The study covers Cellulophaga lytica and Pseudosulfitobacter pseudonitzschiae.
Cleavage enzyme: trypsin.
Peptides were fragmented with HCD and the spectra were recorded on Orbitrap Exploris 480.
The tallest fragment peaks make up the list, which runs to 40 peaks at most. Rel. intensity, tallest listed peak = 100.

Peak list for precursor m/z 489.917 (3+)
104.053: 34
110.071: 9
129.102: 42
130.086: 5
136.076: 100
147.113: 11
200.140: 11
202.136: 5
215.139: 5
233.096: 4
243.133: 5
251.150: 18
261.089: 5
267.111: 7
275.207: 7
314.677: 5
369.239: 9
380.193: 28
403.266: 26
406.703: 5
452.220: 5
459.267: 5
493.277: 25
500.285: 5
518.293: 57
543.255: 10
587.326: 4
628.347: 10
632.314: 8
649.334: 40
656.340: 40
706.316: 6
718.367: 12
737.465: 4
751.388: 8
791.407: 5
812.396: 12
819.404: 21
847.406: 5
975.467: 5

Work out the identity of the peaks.
Imm-M: 104.053
Imm-H: 110.071
y(1)-H2O+: 129.102
y(1)-NH3+: 130.086
Imm-Y: 136.076
y(1)+: 147.113
internal-AK: 200.140
y(4)++: 202.136
internal-EL-CO: 215.139
internal-EL: 243.133
b(2)+: 251.150
internal-HE: 267.111
y(2)+: 275.207
b(3)+: 380.193
y(4)+: 403.266
y(7)++: 406.703
y(11)+++: 452.220
b(4)+: 493.277
y(5)-H2O+: 500.285
y(5)+: 518.293
internal-HELY: 543.255
a(5)+: 628.347
y(6)-NH3+: 632.314
y(6)+: 649.334
b(5)+: 656.340
a(6)+: 791.407
y(7)+: 812.396
b(6)+: 819.404
y(8)+: 975.467

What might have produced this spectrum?
#1 LHELYYMDGAKK [0.99]